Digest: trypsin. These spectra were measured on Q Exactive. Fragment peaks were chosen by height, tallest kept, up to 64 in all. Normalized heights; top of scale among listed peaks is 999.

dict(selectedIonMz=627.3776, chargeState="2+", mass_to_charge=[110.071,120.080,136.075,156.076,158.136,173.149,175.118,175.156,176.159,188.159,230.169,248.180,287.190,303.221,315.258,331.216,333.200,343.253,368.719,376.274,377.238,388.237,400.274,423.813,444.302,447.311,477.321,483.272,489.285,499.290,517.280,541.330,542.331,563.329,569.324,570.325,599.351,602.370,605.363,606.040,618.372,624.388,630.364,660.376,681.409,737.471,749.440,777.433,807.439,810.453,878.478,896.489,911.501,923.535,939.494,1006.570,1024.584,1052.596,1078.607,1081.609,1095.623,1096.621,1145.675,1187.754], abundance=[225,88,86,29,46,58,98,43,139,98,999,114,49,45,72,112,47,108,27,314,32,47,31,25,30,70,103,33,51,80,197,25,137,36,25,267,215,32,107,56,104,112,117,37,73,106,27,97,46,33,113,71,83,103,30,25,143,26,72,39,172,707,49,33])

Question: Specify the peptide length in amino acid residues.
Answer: Residues: 7.

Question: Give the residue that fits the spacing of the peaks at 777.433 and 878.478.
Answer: Taking the difference yields 101.045, in agreement with threonine (T), residue mass 101.048.

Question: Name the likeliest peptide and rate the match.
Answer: [TMT6plex]-TGELFTK[TMT6plex]
How sure: 99%

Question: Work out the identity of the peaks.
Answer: 120.08 (Imm-F); 230.17 (intact tag); 303.22 (a1); 331.22 (b1); 376.27 (y1); 388.24 (b2); 477.32 (y2); 489.29 (a3); 517.28 (b3); 602.37 (a4); 618.37 (p-H2O++); 624.39 (y3); 630.36 (b4); 737.47 (y4); 749.44 (a5); 777.43 (b5); 878.48 (b6); 923.54 (y6)

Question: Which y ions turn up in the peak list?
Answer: y1, y2, y3, y4 and y6.

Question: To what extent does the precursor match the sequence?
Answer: Calculation gives m/z 627.3789, hence an error of -2.1 ppm.

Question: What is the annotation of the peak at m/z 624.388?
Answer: The ion y3 accounts for m/z 624.388: the last 3 residues (FTK), charge 1+.

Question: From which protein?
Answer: Fe2OG dioxygenase domain-containing protein (NEMVEDRAFT_v1g105050, A7S591), residues 98 to 104.